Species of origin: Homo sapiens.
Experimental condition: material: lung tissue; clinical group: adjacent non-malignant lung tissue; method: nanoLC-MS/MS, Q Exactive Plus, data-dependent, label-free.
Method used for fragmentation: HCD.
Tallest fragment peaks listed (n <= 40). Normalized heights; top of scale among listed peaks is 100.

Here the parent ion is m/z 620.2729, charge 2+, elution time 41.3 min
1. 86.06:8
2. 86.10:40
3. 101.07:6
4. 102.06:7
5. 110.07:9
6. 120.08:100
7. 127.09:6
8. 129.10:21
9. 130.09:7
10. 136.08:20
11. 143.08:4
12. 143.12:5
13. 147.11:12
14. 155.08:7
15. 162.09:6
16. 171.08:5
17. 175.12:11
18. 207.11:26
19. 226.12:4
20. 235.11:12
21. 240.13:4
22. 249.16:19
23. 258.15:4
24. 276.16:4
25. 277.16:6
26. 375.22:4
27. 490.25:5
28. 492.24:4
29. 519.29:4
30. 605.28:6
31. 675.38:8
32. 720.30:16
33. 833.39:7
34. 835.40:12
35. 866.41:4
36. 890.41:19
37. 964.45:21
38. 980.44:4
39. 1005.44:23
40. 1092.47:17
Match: FSDGLDDDVEK (almost certain, 99%)
Calculated monoisotopic mass: 1238.5303 Da | From protein: Collagen alpha-6(VI) chain (COL6A6, A6NMZ7) | Position in protein: 1302-1312 | Taxon: Homo sapiens | Order not shown by the fragments: none
Explained peaks: imm. L/I 86.10; imm. E 102.06; imm. F 120.08; y1-H2O 129.10; y1-NH3 130.09; y1 147.11; a2 207.11; b2 235.11; y2-H2O 258.15; y2 276.16; y3 375.22; y4 490.25; y5 605.28; y6 720.30; y7 833.39; y8 890.41; y9 1005.44; y10 1092.47